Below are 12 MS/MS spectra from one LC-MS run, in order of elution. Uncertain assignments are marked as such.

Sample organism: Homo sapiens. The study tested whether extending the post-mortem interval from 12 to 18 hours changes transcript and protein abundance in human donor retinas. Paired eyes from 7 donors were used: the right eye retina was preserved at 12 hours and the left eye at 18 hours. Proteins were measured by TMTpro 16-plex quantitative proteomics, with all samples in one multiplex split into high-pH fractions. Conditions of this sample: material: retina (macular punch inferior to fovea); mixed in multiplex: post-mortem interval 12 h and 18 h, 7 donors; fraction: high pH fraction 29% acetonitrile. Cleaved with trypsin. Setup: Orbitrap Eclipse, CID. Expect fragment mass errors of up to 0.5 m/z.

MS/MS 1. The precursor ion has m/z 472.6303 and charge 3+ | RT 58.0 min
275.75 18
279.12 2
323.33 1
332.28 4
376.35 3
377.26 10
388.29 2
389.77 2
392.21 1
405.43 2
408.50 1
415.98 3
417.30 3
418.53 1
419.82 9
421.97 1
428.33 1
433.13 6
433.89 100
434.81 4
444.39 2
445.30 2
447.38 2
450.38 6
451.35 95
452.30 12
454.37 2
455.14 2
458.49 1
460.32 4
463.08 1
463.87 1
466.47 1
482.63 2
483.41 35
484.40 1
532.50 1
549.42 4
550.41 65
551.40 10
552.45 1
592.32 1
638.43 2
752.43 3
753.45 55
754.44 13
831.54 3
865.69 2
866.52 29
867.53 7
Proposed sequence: (tmtpro)-FVSDIVK(tmtpro)
Probability correct: 0.99
Formula: C54[13C]14H112N10[15N]4O17
Mass error: +0.7 ppm
Share of listed intensity explained: 55%
Bonds covered: 4 of 6
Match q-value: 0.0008
Neutral mass: 1414.869 Da
Annotated peaks: y1 (451.35); y2 (550.41); y2++ (275.75); y3++ (332.28); y4++ (389.77); b3 (638.43); b4 (753.45); b4++ (377.26); b5 (866.52); b4 13C (754.44); b5 13C (867.53)

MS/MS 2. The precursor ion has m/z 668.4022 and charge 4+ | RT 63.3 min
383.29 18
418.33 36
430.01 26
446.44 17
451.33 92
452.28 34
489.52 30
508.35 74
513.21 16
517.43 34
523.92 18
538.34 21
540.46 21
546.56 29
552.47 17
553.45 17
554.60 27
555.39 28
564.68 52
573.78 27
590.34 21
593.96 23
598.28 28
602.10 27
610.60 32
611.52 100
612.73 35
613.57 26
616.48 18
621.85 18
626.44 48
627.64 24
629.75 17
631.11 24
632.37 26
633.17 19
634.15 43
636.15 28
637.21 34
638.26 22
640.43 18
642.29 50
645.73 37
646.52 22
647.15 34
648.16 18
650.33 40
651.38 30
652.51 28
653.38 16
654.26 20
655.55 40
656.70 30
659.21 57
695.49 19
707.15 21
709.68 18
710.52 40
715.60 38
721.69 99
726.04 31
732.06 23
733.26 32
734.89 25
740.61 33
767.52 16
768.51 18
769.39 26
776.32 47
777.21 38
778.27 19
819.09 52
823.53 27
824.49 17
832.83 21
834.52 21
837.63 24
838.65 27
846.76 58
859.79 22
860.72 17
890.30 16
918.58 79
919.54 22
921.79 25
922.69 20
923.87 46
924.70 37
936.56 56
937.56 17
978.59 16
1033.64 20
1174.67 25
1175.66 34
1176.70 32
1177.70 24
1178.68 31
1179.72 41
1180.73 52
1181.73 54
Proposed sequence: (tmtpro)-LESTVGSPEK(tmtpro)PLSDLGK(tmtpro) at M+1
Probability correct: 0.90
Formula: C100[13C]21H204N22[15N]6O37
Share of listed intensity explained: 22%
Bonds covered: 11 of 16
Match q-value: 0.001
Neutral mass: 2669.580 Da (M+1 peak)
Annotated peaks: y1 (451.33); y2 (508.35); y5 (823.53); y6 (936.56); y7 (1033.64); y8+++ (489.52); y10++ (846.76); y11++ (890.30); y12++ (918.58); b1 (418.33); b5 (834.52); b7 (978.59); b8++ (538.34); b10++ (819.09); y11+++ or b9-H2O++ (593.96); y1 13C (452.28); y5 13C (824.49); y6 13C (937.56)

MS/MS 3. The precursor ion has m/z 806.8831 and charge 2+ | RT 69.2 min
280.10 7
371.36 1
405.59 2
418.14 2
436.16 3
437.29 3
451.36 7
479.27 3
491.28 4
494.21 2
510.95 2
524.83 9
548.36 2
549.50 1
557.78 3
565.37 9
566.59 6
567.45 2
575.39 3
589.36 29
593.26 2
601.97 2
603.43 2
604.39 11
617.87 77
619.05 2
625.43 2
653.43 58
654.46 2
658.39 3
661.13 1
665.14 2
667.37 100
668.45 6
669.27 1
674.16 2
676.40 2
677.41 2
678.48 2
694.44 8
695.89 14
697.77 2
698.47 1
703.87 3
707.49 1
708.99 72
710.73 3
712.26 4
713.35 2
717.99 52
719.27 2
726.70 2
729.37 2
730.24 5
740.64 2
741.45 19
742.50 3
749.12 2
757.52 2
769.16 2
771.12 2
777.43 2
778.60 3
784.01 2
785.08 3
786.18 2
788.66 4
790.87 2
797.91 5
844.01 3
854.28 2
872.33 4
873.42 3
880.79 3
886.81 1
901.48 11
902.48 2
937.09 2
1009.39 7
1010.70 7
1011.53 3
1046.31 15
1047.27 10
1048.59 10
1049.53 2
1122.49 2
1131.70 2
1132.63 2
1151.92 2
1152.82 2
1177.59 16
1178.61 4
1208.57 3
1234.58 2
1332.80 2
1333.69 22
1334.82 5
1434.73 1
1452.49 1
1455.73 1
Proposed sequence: (tmtpro)-WIHC(cam)FEGVTC(cam)
Probability correct: 0.99
Formula: C66[13C]7H106N16[15N]2O19S2
Mass error: +1.1 ppm
Share of listed intensity explained: 65%
Bonds covered: 9 of 9
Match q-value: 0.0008
Neutral mass: 1611.752 Da
Annotated peaks: y2 (280.10); y4 (436.16); y5 (565.37); y6 (712.26); y7 (872.33); y8 (1009.39); y9 (1122.49); b1 (491.28); b2 (604.39); b3 (741.45); b4 (901.48); b5 (1048.59); b5++ (524.83); b6 (1177.59); b6++ (589.36); b7 (1234.58); b7++ (617.87); b8 (1333.69); b8++ (667.37); b9 (1434.73); b9++ (717.99); y4-H2O (418.14); b9-H2O++ (708.99); prec-H2O++ (797.91); y6 13C (713.35); b3 13C (742.50); b4 13C (902.48); b5 13C (1049.53); b6 13C (1178.61); b8 13C (1334.82)

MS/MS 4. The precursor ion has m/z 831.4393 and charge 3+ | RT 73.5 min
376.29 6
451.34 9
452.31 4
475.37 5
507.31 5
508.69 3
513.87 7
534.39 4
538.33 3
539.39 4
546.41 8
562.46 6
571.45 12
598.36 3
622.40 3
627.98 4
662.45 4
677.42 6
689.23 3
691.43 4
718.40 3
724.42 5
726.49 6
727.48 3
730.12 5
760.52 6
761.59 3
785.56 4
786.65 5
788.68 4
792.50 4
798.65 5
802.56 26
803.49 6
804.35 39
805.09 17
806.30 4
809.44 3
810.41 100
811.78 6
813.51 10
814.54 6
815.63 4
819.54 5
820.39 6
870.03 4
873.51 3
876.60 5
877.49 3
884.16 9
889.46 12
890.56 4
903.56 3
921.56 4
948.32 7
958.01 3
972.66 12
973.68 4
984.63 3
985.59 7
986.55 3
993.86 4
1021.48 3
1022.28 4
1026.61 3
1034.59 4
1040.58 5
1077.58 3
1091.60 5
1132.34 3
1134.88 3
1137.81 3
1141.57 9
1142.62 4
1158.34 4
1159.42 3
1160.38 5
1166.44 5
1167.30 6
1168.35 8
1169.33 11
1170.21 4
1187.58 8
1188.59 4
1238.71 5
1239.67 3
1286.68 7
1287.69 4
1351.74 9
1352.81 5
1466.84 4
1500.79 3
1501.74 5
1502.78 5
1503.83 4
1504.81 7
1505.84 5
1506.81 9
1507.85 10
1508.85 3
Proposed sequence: (tmtpro)-SDALETLGFLN(deam)HYQM(ox)K(tmtpro)
Probability correct: 0.99
Formula: C99[13C]14H176N22[15N]4O34S
Mass error: +1.9 ppm
Share of listed intensity explained: 23%
Bonds covered: 14 of 15
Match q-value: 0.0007
Neutral mass: 2491.296 Da
Annotated peaks: y1 (451.34); y2 (598.36); y3 (726.49); y4 (889.46); y5 (1026.61); y6 (1141.57); y6++ (571.45); y13++ (958.01); b2 (507.31); b4 (691.43); b5 (820.39); b6 (921.56); b7 (1034.59); b8 (1091.60); b9 (1238.71); b10 (1351.74); b11 (1466.84); b12++ (802.56); b13++ (884.16); y3 13C (727.48); y4 13C (890.56); y6 13C (1142.62); b9 13C (1239.67); b10 13C (1352.81)

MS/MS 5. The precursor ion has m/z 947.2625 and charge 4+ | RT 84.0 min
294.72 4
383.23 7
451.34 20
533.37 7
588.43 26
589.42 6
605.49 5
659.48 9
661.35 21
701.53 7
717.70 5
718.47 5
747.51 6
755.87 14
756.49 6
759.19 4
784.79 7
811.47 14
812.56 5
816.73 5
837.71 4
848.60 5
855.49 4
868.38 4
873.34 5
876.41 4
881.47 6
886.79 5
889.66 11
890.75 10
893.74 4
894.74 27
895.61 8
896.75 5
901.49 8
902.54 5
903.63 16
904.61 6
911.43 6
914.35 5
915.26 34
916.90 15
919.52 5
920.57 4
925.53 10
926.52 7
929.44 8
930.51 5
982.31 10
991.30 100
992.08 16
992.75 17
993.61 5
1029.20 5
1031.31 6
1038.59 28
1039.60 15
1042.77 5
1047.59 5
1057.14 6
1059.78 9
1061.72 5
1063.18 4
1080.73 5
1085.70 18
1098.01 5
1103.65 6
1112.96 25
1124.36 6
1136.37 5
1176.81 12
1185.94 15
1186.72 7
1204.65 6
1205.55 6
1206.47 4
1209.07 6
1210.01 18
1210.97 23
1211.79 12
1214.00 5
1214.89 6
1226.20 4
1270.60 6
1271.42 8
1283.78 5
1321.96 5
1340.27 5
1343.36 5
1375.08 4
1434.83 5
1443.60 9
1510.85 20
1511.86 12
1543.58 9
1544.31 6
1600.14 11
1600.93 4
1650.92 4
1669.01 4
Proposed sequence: (tmtpro)-LDYN(deam)NIPTVVFSHPPIGTVGLTEDEAIHK(tmtpro)
Probability correct: 0.80
Other contenders: (tmtpro)-LDYNN(deam)IPTVVFSHPPIGTVGLTEDEAIHK(tmtpro) [0.15]
Too few site-determining ions to place the modification firmly.
Neutral mass: 3785.021 Da
Annotated peaks, taking the likeliest candidate: y1 (451.34); y2 (588.43); y3 (701.53); y5 (901.49); y16++ (991.30); y16+++ (661.35); y17++ (1059.78); y20++ (1226.20); y23++ (1375.08); y23+++ (916.90); y25+++ (992.75); b2 (533.37); b4 (811.47); b5 (925.53); b6 (1038.59); b10 (1434.83); b12 (1669.01); b13++ (903.63); b16++ (1057.14); b17++ (1085.70); b18++ (1136.37); b19++ (1185.94); b24++ (1443.60); b26++ (1543.58); b27++ (1600.14); b28+++ (1112.96); y16-H2O++ (982.31); b12-H2O (1650.92); y19++ or b19-H2O++ (1176.81); y2 13C (589.42); b4 13C (812.56); y5 13C (902.54); b5 13C (926.52); b6 13C (1039.60)

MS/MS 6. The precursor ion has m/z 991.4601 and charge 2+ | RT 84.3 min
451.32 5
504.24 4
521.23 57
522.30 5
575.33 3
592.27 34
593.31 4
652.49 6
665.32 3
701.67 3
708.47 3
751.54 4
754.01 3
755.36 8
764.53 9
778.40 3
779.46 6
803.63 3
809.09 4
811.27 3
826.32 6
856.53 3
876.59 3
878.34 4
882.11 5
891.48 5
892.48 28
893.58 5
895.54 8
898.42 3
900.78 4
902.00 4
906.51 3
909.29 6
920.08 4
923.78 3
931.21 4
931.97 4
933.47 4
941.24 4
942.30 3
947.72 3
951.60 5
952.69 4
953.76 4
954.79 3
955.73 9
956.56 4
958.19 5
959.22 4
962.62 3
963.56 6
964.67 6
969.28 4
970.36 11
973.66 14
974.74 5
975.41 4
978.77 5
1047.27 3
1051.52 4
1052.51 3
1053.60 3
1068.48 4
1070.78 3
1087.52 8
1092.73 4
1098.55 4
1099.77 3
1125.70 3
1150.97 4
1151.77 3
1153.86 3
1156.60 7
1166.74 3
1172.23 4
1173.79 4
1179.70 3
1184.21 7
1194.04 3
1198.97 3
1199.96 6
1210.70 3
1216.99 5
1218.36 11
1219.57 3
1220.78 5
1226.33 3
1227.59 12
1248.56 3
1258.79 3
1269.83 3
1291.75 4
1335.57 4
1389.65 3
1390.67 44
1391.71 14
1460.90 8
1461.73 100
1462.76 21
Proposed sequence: (tmtpro)-SSWVMTC(cam)AYAPSGNF
Probability correct: 0.99
Formula: C82[13C]7H129N19[15N]2O26S2
Mass error: +1.1 ppm
Share of listed intensity explained: 50%
Bonds covered: 7 of 14
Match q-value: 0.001
Neutral mass: 1980.906 Da
Annotated peaks: y5 (521.23); y6 (592.27); y7 (755.36); y8 (826.32); y10 (1087.52); y11 (1218.36); b3 (665.32); b4 (764.53); b5 (895.54); b7 (1156.60); b8 (1227.59); b9 (1390.67); b10 (1461.73); y5-NH3 (504.24); a2 (451.32); y5 13C (522.30); y6 13C (593.31); b9 13C (1391.71); b10 13C (1462.76)

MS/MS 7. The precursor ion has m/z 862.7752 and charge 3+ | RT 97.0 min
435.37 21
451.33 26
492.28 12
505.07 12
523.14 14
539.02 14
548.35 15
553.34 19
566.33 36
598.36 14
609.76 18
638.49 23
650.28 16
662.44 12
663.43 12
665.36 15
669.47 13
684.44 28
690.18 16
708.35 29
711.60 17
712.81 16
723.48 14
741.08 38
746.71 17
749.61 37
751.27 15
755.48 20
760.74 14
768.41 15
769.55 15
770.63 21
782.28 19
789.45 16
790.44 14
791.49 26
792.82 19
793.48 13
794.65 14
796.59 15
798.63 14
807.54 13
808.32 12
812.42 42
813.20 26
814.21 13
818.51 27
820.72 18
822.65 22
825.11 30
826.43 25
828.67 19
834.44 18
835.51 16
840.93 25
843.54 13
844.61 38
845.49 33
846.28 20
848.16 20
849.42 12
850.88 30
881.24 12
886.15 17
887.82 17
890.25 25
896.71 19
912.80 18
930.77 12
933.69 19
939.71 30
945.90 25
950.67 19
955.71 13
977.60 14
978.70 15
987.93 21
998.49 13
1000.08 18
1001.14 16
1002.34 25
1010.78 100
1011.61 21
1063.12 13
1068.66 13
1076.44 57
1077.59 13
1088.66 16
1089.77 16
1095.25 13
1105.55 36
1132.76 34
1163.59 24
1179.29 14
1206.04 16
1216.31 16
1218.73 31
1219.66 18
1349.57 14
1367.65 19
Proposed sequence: (tmtpro)-IVEGSDAEIGM(ox)SPWQVMLFR at M+1
Probability correct: 0.99
Formula: C109[13C]7H182N26[15N]2O34S2
Share of listed intensity explained: 27%
Bonds covered: 11 of 19
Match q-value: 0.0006
Neutral mass: 2585.304 Da (M+1 peak)
Annotated peaks: y3 (435.37); y4 (566.33); y5 (665.36); y6 (793.48); y8 (1076.44); y9 (1163.59); y11 (1367.65); y11++ (684.44); y12++ (741.08); y14++ (840.93); b8 (1105.55); b9 (1218.73); b10++ (638.49); b12++ (755.48); b16++ (1010.78); b18++ (1132.76); y4-H2O (548.35); y8 13C (1077.59); b9 13C (1219.66)

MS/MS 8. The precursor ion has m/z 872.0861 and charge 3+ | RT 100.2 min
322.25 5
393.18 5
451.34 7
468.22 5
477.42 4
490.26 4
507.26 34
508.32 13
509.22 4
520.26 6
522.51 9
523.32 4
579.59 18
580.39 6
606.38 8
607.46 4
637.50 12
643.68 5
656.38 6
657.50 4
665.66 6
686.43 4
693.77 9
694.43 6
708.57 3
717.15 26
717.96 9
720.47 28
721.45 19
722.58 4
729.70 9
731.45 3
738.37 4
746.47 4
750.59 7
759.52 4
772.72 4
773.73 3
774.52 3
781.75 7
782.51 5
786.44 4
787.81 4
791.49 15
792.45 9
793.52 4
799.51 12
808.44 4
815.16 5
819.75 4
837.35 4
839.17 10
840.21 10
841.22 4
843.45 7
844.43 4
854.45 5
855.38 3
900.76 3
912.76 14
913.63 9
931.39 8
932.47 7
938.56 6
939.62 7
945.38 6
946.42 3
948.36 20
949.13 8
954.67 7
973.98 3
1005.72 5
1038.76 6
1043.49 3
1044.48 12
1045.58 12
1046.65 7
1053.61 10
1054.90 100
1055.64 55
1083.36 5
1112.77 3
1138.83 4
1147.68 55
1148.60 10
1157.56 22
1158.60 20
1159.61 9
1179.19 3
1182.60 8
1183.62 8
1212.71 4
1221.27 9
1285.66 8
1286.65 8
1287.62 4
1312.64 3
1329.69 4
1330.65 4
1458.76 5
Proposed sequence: (tmtpro)-YGMN(deam)C(cam)LIQFEDFANVNAFR
Probability correct: 0.95
Formula: C111[13C]7H173N27[15N]2O34S2
Mass error: +1.8 ppm
Share of listed intensity explained: 46%
Bonds covered: 15 of 18
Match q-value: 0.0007
Neutral mass: 2613.236 Da
Annotated peaks: y2 (322.25); y3 (393.18); y4 (507.26); y5 (606.38); y6 (720.47); y7 (791.49); y8 (938.56); y9 (1053.61); y10 (1182.60); y11 (1329.69); y12++ (729.70); b1 (468.22); b3 (656.38); b5 (931.39); b6 (1044.48); b7 (1157.56); b8 (1285.66); b9++ (717.15); b11++ (839.17); b12++ (912.76); b13++ (948.36); b15++ (1054.90); y4-NH3 (490.26); y17++ or b15-H2O++ (1045.58); y4 13C (508.32); y5 13C (607.46); y7 13C (792.45); b7 13C (1158.60); b8 13C (1286.65); y11 13C (1330.65)

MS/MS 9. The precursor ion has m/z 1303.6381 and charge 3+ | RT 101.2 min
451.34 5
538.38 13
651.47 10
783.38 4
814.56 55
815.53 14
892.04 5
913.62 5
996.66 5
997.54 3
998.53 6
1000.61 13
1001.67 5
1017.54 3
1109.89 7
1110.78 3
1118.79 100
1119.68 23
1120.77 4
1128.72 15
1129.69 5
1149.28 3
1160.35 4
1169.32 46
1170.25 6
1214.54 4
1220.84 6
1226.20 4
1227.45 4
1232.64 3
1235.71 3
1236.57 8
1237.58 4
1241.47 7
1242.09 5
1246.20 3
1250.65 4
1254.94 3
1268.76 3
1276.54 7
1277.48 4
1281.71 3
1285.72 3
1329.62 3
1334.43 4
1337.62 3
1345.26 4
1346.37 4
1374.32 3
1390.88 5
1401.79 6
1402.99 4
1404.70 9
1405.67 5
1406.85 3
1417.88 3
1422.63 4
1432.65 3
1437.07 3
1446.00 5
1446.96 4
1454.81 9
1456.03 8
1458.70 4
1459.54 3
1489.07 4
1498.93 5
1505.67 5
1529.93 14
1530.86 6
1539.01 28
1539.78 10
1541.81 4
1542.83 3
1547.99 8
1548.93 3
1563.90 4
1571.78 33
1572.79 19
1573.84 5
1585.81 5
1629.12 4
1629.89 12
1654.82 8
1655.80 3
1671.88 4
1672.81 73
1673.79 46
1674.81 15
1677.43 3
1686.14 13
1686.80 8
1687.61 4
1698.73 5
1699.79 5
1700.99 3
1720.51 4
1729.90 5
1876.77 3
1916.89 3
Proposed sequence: (tmtpro)-AMFESQSEDELTPFDM(ox)SIQC(cam)IQSVYISK(tmtpro) at M+1
Probability correct: 0.95
Formula: C158[13C]14H269N35[15N]4O57S3
Share of listed intensity explained: 64%
Bonds covered: 18 of 27
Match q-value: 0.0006
Neutral mass: 3907.892 Da (M+1 peak)
Annotated peaks: y1 (451.34); y2 (538.38); y3 (651.47); y4 (814.56); y5 (913.62); y6 (1000.61); y7 (1128.72); y9 (1401.79); y10 (1529.93); y12 (1729.90); y14++ (996.66); y16++ (1118.79); y17++ (1169.32); b4 (783.38); b6 (998.53); b8 (1214.54); b9 (1329.62); b10 (1458.70); b11 (1571.78); b12 (1672.81); b14 (1916.89); b22++ (1454.81); b24++ (1547.99); b26++ (1686.14); b12-H2O (1654.82); b24-H2O++ (1539.01); y4 13C (815.53); y6 13C (1001.67); y7 13C (1129.69); b10 13C (1459.54); y10 13C (1530.86); b11 13C (1572.79); b12 13C (1673.79)

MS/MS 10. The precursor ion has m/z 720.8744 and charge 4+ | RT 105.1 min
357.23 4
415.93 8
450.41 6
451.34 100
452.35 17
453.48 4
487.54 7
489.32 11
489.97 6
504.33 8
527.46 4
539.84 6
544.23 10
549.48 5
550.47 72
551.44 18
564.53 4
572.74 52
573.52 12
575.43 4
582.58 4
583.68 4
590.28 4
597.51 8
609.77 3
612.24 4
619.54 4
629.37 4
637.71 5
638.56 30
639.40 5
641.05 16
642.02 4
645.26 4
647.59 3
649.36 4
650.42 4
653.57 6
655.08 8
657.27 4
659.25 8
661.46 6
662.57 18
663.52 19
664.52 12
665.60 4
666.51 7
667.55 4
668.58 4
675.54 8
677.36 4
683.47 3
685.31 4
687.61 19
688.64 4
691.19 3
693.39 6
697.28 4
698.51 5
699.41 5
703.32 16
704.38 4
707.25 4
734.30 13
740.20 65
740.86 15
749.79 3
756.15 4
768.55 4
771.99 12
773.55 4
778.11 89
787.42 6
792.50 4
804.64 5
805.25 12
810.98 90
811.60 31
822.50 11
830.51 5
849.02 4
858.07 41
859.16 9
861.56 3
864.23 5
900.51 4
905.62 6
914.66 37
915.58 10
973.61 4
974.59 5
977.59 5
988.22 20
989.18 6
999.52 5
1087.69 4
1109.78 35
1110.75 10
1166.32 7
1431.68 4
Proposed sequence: (tmtpro)-AAHVFFTDSC(triox)PDALFNELVK(tmtpro)
Probability correct: 0.80
Other contenders: another sequence or form [0.20]
Neutral mass: 2879.468 Da
Annotated peaks: y1 (451.34); y2 (550.47); y3 (663.52); y4 (792.50); b4 (683.47); b5 (830.51); b6 (977.59); b6++ (489.32); b8++ (597.51); b9++ (641.05); b10 (1431.68); b12++ (822.50); b13++ (858.07); b14++ (914.66); b15++ (988.22); b17++ (1109.78); y1 13C (452.35); y2 13C (551.44)

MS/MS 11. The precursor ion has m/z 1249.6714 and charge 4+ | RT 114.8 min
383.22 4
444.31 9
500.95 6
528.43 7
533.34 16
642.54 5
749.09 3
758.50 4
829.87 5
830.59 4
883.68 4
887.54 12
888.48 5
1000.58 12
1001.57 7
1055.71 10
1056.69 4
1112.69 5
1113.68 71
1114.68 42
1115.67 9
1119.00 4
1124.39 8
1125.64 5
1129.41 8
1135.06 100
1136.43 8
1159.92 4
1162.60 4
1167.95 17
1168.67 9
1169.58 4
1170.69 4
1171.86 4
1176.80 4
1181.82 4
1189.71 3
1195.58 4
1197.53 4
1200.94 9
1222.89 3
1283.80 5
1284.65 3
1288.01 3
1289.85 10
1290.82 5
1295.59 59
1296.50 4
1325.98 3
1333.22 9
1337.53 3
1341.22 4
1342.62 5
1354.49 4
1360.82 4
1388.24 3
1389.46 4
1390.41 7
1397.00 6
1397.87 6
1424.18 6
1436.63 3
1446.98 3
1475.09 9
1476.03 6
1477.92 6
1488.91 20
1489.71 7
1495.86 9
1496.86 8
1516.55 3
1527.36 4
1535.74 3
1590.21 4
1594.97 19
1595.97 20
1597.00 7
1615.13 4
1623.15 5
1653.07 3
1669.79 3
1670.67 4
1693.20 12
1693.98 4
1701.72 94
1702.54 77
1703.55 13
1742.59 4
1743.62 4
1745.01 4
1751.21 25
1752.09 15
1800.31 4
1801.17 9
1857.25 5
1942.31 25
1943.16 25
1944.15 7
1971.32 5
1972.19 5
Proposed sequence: (tmtpro)-LDPQELLPWVVPNNQGIAQEEALHLIDEMDLN(deam)GDK(tmtpro)K(tmtpro)
Probability correct: 0.95
Formula: C204[13C]21H359N49[15N]6O69S
Mass error: +0.9 ppm
Share of listed intensity explained: 54%
Bonds covered: 15 of 35
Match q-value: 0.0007
Neutral mass: 4994.656 Da
Annotated peaks: y2 (883.68); y4 (1055.71); y4++ (528.43); y5 (1170.69); y6 (1283.80); y6++ (642.54); y21++ (1475.09); y23++ (1595.97); y24++ (1653.07); y25++ (1701.72); y25+++ (1135.06); y26++ (1751.21); y26+++ (1167.95); y27+++ (1200.94); y29++ (1942.31); y34+++ (1488.91); b2 (533.34); b4 (758.50); b5 (887.54); b5++ (444.31); b6 (1000.58); b7 (1113.68); b10 (1495.86); b11 (1594.97); b10-H2O (1477.92); b5 13C (888.48); b6 13C (1001.57); y4 13C (1056.69); b7 13C (1114.68); y5 13C (1171.86); y6 13C (1284.65); b10 13C (1496.86)

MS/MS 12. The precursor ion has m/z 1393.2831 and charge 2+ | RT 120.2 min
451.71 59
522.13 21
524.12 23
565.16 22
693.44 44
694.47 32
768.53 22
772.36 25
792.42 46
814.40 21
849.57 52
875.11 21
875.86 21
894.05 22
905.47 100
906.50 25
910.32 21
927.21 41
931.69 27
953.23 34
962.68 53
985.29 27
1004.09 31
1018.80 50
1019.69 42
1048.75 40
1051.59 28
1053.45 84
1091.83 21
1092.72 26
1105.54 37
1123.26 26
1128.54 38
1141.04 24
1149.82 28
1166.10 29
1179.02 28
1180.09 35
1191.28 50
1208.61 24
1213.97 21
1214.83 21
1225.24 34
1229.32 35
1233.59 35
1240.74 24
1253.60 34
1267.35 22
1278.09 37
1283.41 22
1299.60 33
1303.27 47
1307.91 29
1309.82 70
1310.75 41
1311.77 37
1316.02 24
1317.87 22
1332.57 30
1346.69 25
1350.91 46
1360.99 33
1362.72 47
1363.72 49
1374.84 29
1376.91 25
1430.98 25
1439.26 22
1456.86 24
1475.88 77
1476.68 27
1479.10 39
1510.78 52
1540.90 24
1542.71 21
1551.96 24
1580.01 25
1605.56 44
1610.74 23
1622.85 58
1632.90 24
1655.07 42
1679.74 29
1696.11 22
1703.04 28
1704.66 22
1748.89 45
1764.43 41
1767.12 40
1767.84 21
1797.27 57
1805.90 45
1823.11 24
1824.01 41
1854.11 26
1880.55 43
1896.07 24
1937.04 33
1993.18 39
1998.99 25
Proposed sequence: (tmtpro)-ESGDVLLSGAEIFAELGEVIK(tmtpro) at M+1
Probability correct: 0.99
Formula: C113[13C]14H208N24[15N]4O40
Share of listed intensity explained: 27%
Bonds covered: 11 of 20
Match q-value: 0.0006
Neutral mass: 2784.552 Da (M+1 peak)
Annotated peaks: y5 (849.57); y6 (962.68); y7 (1091.83); y9 (1309.82); y11 (1551.96); y14 (1767.12); y16 (1993.18); b4 (693.44); b6 (905.47); b7 (1018.80); b8 (1105.54); b10 (1233.59); b11 (1362.72); b12 (1475.88); b15 (1823.11); b5 or y4 (792.42); y12 or b13 (1622.85); b6 13C (906.50); y9 13C (1310.75); b11 13C (1363.72)